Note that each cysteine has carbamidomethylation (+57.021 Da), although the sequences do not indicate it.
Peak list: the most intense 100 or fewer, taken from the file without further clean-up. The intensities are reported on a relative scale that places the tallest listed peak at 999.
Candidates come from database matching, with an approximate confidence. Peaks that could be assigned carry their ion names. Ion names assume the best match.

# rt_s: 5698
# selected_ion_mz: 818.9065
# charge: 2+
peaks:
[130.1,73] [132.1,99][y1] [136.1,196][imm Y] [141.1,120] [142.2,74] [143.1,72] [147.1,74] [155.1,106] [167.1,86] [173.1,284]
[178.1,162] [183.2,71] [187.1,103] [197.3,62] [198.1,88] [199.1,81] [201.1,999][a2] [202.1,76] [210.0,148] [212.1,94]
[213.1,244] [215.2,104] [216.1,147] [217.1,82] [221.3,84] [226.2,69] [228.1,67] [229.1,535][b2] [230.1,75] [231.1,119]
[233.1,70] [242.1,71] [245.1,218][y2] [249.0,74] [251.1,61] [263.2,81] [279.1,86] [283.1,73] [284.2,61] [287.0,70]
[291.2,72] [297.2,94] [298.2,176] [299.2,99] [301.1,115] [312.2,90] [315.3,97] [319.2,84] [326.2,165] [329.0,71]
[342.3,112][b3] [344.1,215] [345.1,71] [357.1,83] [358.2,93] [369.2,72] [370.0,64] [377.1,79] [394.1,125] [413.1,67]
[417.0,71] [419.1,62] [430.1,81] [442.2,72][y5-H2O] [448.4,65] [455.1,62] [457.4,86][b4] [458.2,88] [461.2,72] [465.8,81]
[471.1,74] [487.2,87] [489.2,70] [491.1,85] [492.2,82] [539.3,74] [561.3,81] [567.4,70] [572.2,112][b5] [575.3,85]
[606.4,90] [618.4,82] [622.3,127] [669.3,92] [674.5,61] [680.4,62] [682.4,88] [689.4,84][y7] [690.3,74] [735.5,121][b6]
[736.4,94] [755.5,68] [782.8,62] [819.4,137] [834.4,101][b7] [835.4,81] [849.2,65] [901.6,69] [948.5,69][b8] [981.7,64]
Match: DLLDDYVNTQGASLL
Match probability: 99%
Calculated monoisotopic mass: 1635.7992 Da
Bonds covered: 9 of 14
Measured neutral mass: 1635.798 Da
Termini: one end was not made by the enzyme

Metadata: The digestion used trypsin. MS2 fragmentation method: HCD. Fragments were measured at unit resolution, so match them within 0.5 m/z.